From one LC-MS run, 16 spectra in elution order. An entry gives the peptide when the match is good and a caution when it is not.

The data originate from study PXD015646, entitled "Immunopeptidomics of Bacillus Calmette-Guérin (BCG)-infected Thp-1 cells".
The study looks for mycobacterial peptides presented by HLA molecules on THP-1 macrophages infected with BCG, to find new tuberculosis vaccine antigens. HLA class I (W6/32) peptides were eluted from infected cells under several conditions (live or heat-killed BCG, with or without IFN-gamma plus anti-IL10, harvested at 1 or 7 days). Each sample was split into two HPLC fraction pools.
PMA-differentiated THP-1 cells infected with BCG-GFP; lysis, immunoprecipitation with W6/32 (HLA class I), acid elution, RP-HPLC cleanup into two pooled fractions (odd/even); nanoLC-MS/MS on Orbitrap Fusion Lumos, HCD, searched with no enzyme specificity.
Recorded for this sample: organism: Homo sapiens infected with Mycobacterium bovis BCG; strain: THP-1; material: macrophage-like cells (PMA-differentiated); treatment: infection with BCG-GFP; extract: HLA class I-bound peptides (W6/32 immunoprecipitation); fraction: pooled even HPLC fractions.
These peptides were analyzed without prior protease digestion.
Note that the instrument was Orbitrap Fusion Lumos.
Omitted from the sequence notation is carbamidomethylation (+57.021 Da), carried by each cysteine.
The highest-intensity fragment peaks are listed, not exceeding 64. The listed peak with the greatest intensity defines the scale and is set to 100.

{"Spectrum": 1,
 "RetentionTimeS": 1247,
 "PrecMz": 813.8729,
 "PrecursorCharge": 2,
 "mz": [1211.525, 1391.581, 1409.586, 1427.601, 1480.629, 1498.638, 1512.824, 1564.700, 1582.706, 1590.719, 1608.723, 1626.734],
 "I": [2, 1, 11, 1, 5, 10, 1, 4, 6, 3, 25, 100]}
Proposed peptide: KAENQDLNEDHDAK [strong]
Monoisotopic mass: 1625.7281 Da | Error: +1.9 ppm | Observed mass: 1625.731 Da
Matched peaks: 1626.734 = precursor | 1409.586 = b12 | 1498.638 = y13 | 1480.629 = b13 | 1427.601 = y12 | 1391.581 = b12-H2O

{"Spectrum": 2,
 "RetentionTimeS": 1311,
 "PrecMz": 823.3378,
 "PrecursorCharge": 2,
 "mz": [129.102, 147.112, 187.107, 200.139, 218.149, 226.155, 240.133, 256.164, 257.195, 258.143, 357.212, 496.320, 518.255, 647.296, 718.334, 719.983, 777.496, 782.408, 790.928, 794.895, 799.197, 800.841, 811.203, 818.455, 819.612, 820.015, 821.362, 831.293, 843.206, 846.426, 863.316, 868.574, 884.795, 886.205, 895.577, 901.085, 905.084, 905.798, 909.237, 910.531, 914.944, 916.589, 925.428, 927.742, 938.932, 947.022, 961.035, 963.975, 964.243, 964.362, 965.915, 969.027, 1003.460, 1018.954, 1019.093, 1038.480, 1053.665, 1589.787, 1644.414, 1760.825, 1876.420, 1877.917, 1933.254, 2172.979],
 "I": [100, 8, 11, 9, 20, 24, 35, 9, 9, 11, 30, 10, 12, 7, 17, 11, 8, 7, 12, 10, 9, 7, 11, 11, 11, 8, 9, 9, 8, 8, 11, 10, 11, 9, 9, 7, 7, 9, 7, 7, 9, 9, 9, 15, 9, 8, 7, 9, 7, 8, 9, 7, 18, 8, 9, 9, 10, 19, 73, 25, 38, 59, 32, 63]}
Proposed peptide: no reliable match
Observed mass: 1644.661 Da

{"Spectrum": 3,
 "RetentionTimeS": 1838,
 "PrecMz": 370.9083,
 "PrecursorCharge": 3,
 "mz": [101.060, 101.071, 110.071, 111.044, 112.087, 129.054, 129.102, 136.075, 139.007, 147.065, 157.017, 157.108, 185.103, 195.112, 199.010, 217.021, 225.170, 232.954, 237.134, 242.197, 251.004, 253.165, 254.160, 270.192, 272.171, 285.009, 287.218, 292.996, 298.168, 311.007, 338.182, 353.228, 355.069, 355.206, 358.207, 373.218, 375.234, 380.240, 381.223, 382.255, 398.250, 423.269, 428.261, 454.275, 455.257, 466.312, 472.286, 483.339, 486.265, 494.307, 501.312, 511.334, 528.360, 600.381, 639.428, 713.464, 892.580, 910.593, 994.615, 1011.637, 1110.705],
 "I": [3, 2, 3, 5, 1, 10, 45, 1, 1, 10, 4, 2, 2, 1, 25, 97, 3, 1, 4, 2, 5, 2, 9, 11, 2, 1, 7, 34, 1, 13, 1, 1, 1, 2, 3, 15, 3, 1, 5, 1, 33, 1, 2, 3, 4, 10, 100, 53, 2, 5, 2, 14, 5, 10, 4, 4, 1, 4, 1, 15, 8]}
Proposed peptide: RLQLKPRTV [very strong]
Monoisotopic mass: 1109.7033 Da | Error: -0.2 ppm | Observed mass: 1109.703 Da
Matched peaks: 472.286 = y4 | 483.339 = a4 | 398.250 = b3 | 511.334 = b4 | 270.192 = b2 | 600.381 = y5 | 1110.705 = precursor | 494.307 = b4-NH3 | 381.223 = b3-NH3 | 713.464 = y6 | 455.257 = y4-NH3 | 639.428 = b5 | 358.207 = y3-NH3 | 375.234 = y3 | 454.275 = y4-H2O | 253.165 = b2-NH3 | 101.071 = imm Q | 242.197 = a2 | 355.206 = internal PRT | 112.087 = imm R-NH3 | 892.580 = b7 | 380.240 = b3-H2O | 382.255 = internal KPR

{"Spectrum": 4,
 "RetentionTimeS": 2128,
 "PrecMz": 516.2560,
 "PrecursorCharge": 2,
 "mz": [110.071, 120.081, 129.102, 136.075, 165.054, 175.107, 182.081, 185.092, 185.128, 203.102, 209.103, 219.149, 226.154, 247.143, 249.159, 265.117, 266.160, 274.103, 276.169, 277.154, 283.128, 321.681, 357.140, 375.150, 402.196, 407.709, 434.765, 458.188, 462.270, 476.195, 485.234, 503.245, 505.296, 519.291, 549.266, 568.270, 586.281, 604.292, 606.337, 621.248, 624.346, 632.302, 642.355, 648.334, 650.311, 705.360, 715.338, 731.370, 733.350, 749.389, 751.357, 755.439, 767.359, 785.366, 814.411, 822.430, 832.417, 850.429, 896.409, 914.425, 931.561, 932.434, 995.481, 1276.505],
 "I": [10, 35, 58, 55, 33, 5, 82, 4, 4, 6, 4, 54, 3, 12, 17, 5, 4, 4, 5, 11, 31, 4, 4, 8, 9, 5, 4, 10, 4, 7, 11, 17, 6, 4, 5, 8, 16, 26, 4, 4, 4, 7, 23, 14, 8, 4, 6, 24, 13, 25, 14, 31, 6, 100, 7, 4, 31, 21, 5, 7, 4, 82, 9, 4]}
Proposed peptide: VFKSGETTY [very strong]
Monoisotopic mass: 1030.4971 Da | Error: +0.3 ppm | Observed mass: 1030.497 Da
Matched peaks: 785.366 = y7 | 932.434 = y8 | 182.081 = y1 | 136.075 = imm Y | 219.149 = a2 | 120.081 = imm F | 283.128 = y2 | 832.417 = b8-H2O | 731.370 = b7-H2O | 850.429 = b8 | 648.334 = b6 | 247.143 = b2 | 402.196 = internal KSGE | 375.150 = internal SGET | 914.425 = y8-H2O | 767.359 = y7-H2O | 203.102 = internal TT | 265.117 = y2-H2O | 276.169 = internal FK | 175.107 = internal TT-CO | 822.430 = a8 | 274.103 = internal SGE | 462.270 = b4 | 519.291 = b5 | 185.092 = internal TT-H2O

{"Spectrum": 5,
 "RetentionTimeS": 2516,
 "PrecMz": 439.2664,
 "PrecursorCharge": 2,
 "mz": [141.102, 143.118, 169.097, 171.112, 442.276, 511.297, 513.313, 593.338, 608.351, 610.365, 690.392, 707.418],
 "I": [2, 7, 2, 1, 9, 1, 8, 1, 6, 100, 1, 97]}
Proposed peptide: GIPPAPRGI [moderate]; alternatively VAPPARVAP [very weak]
Observed mass: 876.518 Da
Matched peaks, taking the likeliest candidate: 610.365 = y6 | 707.418 = y7 | 442.276 = y4 | 513.313 = y5 | 143.118 = a2 | 169.097 = internal PA | 141.102 = internal PA-CO | 690.392 = y7-NH3 | 171.112 = b2 | 593.338 = y6-NH3

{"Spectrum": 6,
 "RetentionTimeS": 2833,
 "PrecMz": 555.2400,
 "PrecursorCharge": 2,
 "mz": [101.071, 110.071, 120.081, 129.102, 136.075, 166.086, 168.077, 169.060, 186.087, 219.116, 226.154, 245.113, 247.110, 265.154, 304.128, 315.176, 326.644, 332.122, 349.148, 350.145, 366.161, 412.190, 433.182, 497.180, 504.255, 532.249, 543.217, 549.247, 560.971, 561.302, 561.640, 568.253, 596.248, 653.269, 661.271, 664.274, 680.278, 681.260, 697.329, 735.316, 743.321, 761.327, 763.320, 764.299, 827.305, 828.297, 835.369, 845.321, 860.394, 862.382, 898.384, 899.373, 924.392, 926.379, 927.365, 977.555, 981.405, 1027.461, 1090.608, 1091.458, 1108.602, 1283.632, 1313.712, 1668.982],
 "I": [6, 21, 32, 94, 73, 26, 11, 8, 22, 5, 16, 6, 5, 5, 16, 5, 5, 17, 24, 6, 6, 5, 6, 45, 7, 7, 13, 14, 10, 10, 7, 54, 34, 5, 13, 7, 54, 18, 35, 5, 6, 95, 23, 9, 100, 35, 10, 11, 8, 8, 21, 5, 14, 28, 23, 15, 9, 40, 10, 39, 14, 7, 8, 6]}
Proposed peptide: QGYPDHM[Oxidation]VF [very strong]
Monoisotopic mass: 1108.4648 Da | Error: +0.6 ppm | Observed mass: 1108.465 Da
Matched peaks: 827.305 = b7-H2O | 761.327 = y6 | 136.075 = imm Y | 680.278 = b6-H2O | 497.180 = internal PDHM[Oxidation] | 697.329 = y6-CH4SO | 828.297 = b7-NH3 | 596.248 = internal PDHM[Oxidation]V | 120.081 = imm F | 926.379 = b8-H2O | 166.086 = y1 | 349.148 = b3 | 927.365 = b8-NH3 | 186.087 = b2 | 110.071 = imm H | 681.260 = b6-NH3 | 332.122 = b3-NH3 | 924.392 = y7 | 549.247 = y4 | 543.217 = b5-H2O | 168.077 = b2-H2O | 845.321 = b7 | 981.405 = y8 | 860.394 = y7-CH4SO | 169.060 = b2-NH3 | 664.274 = y5 | 350.145 = internal PDH | 743.321 = y6-H2O | 101.071 = a1 | 265.154 = y2 | 247.110 = internal M[Oxidation]V | 219.116 = internal M[Oxidation]V-CO | 412.190 = y3

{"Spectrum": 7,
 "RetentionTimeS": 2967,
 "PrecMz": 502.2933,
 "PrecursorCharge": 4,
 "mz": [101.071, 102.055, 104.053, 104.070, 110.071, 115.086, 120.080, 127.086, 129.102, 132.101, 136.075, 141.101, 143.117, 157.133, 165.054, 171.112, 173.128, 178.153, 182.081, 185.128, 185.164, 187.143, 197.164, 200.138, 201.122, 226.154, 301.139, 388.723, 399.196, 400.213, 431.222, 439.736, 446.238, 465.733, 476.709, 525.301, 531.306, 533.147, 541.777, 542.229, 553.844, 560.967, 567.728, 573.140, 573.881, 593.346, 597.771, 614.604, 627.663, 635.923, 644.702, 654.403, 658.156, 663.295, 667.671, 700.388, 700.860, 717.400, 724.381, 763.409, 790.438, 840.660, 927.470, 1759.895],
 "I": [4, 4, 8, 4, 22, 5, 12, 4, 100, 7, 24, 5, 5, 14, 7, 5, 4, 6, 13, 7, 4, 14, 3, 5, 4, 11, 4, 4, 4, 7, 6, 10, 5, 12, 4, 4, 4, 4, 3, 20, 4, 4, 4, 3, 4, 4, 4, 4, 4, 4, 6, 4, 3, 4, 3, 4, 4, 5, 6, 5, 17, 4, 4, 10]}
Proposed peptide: unknown
Observed mass: 2005.144 Da

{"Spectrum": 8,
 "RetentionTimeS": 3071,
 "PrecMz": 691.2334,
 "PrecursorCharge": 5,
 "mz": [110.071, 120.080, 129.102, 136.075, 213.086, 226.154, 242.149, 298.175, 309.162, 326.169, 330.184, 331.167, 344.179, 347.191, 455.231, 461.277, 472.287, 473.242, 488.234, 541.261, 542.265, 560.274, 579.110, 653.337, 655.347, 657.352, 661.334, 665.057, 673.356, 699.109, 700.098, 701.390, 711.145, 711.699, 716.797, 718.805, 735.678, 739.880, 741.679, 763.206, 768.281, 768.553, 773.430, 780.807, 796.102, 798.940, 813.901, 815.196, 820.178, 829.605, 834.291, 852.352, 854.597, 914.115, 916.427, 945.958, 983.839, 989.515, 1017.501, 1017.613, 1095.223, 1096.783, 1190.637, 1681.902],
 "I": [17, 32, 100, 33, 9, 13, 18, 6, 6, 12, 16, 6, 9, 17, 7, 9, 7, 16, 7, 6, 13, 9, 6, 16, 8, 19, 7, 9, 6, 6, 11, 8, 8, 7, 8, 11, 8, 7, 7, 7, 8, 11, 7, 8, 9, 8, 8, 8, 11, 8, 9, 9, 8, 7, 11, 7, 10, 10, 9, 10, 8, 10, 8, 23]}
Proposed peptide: no confident match
Observed mass: 3451.131 Da

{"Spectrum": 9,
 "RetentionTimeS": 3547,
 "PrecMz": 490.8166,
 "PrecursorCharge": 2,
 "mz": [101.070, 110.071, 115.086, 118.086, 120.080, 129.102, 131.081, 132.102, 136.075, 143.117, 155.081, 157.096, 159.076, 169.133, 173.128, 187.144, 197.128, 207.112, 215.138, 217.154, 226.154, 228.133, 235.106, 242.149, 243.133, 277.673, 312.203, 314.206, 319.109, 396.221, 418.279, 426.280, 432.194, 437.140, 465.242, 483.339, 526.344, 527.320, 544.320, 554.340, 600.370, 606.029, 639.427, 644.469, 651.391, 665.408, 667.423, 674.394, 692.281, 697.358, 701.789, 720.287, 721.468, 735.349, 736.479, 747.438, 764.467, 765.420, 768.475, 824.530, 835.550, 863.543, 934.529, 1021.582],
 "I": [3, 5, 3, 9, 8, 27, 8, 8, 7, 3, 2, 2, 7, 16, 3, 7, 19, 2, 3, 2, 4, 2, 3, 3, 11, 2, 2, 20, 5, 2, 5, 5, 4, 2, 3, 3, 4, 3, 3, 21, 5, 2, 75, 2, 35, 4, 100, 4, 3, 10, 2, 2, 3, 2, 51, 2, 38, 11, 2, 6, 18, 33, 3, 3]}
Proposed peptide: GVLRQIPVV [strong]
Monoisotopic mass: 979.6179 Da | Error: +0.8 ppm | Observed mass: 979.619 Da
Matched peaks: 667.423 = b6 | 639.427 = a6 | 736.479 = a7 | 764.467 = b7 | 863.543 = b8 | 129.102 = a2 | 554.340 = b5 | 314.206 = y3 | 835.550 = a8 | 118.086 = y1 | 824.530 = y7 | 426.280 = b4 | 526.344 = a5 | 101.070 = imm Q | 217.154 = y2 | 277.673 = b5^2+ | 157.096 = b2

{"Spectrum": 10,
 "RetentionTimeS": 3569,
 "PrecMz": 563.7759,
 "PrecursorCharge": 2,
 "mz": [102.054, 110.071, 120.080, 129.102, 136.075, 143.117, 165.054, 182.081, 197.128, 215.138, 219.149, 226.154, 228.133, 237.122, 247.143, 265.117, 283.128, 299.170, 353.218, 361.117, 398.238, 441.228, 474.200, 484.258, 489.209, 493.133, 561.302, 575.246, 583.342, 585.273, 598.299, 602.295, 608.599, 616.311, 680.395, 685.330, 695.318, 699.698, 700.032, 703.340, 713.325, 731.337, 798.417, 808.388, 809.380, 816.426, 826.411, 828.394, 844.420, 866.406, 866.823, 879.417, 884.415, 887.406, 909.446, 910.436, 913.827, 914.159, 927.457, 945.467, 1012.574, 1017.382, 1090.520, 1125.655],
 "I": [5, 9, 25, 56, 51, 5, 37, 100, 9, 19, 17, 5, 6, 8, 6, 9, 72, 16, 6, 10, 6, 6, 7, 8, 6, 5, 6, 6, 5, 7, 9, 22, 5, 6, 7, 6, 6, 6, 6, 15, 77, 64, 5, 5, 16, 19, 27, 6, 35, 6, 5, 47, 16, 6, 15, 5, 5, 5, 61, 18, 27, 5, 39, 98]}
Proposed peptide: ELKMNDLTY [strong]
Monoisotopic mass: 1125.5376 Da | Error: -0.3 ppm | Observed mass: 1125.537 Da
Matched peaks: 182.081 = y1 | 713.325 = b6-H2O | 283.128 = y2 | 731.337 = b6 | 927.457 = b8-H2O | 136.075 = imm Y | 844.420 = b7 | 826.411 = b7-H2O | 816.426 = a7 | 215.138 = a2 | 945.467 = b8 | 884.415 = y7 | 703.340 = a6 | 361.117 = internal MND | 598.299 = b5-H2O | 265.117 = y2-H2O | 484.258 = b4-H2O | 474.200 = internal MNDL | 616.311 = b5 | 866.406 = y7-H2O | 353.218 = b3-H2O | 489.209 = internal KMND | 102.054 = a1

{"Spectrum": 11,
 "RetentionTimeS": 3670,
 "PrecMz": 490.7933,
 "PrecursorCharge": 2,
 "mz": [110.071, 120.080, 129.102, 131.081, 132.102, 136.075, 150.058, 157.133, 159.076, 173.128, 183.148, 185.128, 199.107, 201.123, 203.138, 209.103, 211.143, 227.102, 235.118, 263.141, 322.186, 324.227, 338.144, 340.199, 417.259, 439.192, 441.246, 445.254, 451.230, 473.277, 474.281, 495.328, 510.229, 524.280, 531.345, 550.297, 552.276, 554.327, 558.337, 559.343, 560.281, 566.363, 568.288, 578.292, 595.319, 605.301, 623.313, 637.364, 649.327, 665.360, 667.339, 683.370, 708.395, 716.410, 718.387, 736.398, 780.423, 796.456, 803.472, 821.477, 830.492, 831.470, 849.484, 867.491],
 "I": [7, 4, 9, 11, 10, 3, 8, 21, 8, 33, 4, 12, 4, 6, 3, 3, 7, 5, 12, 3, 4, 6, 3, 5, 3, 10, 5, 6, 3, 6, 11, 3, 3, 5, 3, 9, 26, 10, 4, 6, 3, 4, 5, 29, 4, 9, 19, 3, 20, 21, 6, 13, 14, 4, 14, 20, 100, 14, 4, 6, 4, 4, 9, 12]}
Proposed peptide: LATEAHLII [very strong]
Monoisotopic mass: 979.5702 Da | Error: +1.8 ppm | Observed mass: 979.572 Da
Matched peaks: 157.133 = a2 | 736.398 = b7 | 623.313 = b6 | 718.387 = b7-H2O | 796.456 = y7 | 185.128 = b2 | 867.491 = y8 | 132.102 = y1 | 439.192 = internal TEAH | 605.301 = b6-H2O | 849.484 = b8 | 110.071 = imm H | 566.363 = y5 | 322.186 = internal AHL | 595.319 = a6 | 831.470 = b8-H2O | 495.328 = y4 | 338.144 = internal EAH | 451.230 = internal EAHL

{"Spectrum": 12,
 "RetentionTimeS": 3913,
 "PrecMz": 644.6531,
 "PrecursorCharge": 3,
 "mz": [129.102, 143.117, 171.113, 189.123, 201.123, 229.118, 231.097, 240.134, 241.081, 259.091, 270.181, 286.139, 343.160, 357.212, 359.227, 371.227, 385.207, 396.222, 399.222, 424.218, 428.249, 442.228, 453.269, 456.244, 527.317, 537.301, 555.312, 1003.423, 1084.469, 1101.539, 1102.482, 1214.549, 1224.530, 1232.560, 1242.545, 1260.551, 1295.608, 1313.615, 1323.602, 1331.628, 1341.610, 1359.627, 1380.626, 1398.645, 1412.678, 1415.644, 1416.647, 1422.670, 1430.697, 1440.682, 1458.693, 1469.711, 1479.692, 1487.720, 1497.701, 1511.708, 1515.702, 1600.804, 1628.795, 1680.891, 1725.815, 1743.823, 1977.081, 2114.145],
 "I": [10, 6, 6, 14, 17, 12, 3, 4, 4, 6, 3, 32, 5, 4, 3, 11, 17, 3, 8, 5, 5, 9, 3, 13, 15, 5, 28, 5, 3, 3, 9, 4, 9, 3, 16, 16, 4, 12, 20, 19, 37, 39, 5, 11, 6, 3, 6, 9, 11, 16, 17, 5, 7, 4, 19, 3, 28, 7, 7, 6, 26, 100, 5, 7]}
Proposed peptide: EEEDKKEDVGTVVGIDLG [very strong]
Monoisotopic mass: 1930.9371 Da | Error: +0.2 ppm | Observed mass: 1930.937 Da
Matched peaks: 1743.823 = b16 | 1359.627 = b12 | 1341.610 = b12-H2O | 286.139 = y3-H2O | 555.312 = y6-H2O | 1515.702 = b14 | 1725.815 = b16-H2O | 1497.701 = b14-H2O | 1331.628 = a12 | 201.123 = internal TV | 1458.693 = b13 | 385.207 = internal VGID | 1440.682 = b13-H2O | 1242.545 = b11-H2O | 1260.551 = b11 | 189.123 = y2 | 456.244 = y5-H2O | 229.118 = internal ID | 1430.697 = a13 | 1102.482 = b9 | 399.222 = y4-H2O | 1628.795 = b15 | 1600.804 = a15 | 259.091 = b2 | 171.113 = y2-H2O | 1003.423 = b8 | 1487.720 = a14 | 357.212 = internal VGTV | 241.081 = b2-H2O | 1084.469 = b9-H2O | 231.097 = a2 | 270.181 = internal VGI | 1232.560 = a11

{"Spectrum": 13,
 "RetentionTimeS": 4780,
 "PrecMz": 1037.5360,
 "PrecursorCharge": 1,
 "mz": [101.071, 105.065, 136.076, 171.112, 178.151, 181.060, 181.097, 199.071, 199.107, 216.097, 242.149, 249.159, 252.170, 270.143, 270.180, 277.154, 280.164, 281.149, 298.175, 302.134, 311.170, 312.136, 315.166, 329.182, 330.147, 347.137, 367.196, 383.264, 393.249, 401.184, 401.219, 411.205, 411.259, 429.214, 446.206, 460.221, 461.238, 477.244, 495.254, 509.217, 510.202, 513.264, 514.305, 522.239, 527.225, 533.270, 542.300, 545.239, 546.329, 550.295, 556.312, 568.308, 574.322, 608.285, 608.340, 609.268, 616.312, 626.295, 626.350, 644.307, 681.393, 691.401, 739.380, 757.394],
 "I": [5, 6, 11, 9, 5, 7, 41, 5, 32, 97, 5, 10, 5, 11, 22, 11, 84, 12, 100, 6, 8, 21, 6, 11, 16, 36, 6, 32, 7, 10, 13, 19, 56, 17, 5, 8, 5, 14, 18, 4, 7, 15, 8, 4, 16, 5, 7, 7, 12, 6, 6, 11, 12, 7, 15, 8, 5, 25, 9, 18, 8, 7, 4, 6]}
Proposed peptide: SQMPTVIYV [strong]
Monoisotopic mass: 1036.5263 Da | Error: +2.3 ppm | Observed mass: 1036.529 Da
Matched peaks: 298.175 = internal PTV | 216.097 = b2 | 280.164 = internal PTV-H2O | 411.259 = internal PTVI | 347.137 = b3 | 626.295 = b6-H2O | 312.136 = internal MPT-H2O | 644.307 = b6 | 429.214 = internal MPTV | 527.225 = b5-H2O | 330.147 = internal MPT | 574.322 = internal PTVIY | 281.149 = y2 | 136.076 = imm Y | 545.239 = b5 | 691.401 = y6 | 757.394 = b7 | 616.312 = a6 | 101.071 = imm Q | 739.380 = b7-H2O

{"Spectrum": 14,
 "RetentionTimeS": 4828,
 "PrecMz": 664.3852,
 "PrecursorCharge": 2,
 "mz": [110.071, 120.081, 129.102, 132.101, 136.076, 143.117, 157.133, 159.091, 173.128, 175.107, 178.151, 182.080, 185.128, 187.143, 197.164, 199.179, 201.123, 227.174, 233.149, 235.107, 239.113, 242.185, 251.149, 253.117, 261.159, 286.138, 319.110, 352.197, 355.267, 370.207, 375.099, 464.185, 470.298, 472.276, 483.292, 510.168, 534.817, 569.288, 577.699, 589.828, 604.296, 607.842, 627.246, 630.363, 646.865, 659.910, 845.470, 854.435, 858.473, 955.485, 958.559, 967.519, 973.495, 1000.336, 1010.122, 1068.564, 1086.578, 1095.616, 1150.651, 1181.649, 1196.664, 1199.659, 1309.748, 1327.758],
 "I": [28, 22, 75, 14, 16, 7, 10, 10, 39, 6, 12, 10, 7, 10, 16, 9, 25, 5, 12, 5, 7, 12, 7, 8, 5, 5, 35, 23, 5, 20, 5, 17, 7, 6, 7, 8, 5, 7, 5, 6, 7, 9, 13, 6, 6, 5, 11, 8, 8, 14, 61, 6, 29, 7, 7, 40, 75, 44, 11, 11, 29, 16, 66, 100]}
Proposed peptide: KILDDLFLHTL [very strong]
Monoisotopic mass: 1326.7547 Da | Error: +0.8 ppm | Observed mass: 1326.756 Da
Matched peaks: 1327.758 = precursor | 1086.578 = y9 | 958.559 = b8 | 1095.616 = b9 | 1068.564 = y9-H2O | 973.495 = y8 | 1196.664 = b10 | 110.071 = imm H | 352.197 = y3-H2O | 120.081 = imm F | 370.207 = y3 | 1199.659 = y10 | 132.101 = y1 | 955.485 = y8-H2O | 233.149 = y2 | 242.185 = b2 | 845.470 = b7 | 1181.649 = y10-H2O | 199.179 = internal IL-CO | 858.473 = y7 | 483.292 = y4 | 251.149 = internal LH | 470.298 = b4 | 239.113 = internal HT | 630.363 = y5 | 589.828 = b10-H2O^2+ | 355.267 = b3 | 227.174 = internal IL | 261.159 = internal LF

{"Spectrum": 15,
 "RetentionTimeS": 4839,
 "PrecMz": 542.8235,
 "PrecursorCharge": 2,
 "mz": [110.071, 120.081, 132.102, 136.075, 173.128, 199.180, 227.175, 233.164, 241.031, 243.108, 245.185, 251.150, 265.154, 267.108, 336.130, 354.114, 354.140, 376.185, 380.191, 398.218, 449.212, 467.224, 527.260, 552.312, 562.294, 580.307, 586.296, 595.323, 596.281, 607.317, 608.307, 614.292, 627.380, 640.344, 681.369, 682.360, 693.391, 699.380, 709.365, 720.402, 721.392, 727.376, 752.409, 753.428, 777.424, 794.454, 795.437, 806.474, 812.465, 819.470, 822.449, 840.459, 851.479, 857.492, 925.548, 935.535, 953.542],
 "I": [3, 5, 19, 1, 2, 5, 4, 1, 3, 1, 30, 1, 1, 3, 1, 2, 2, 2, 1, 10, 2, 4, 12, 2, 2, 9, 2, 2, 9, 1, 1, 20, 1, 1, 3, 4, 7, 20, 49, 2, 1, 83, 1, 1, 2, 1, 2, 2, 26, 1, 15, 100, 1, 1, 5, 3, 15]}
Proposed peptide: FLHESLILL [strong]
Monoisotopic mass: 1083.6328 Da | Error: -0.4 ppm | Observed mass: 1083.632 Da
Matched peaks: 840.459 = b7 | 727.376 = b6 | 709.365 = b6-H2O | 245.185 = y2 | 812.465 = a7 | 614.292 = b5 | 699.380 = a6 | 132.102 = y1 | 953.542 = b8 | 822.449 = b7-H2O | 527.260 = b4 | 398.218 = b3 | 596.281 = b5-H2O | 925.548 = a8 | 120.081 = imm F | 467.224 = internal LHES | 227.175 = y2-H2O | 267.108 = internal HE | 110.071 = imm H | 935.535 = b8-H2O | 806.474 = y7-H2O | 354.140 = internal HES | 586.296 = a5 | 251.150 = internal LH | 233.164 = a2 | 336.130 = internal HES-H2O | 380.191 = internal LHE

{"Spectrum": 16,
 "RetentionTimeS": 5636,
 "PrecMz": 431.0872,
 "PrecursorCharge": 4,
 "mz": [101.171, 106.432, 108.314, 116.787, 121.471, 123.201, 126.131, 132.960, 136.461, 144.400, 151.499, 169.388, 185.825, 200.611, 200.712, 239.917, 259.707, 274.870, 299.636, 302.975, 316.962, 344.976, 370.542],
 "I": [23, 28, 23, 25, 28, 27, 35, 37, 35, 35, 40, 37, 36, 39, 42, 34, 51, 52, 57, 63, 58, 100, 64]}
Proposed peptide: unidentified
Observed mass: 1720.320 Da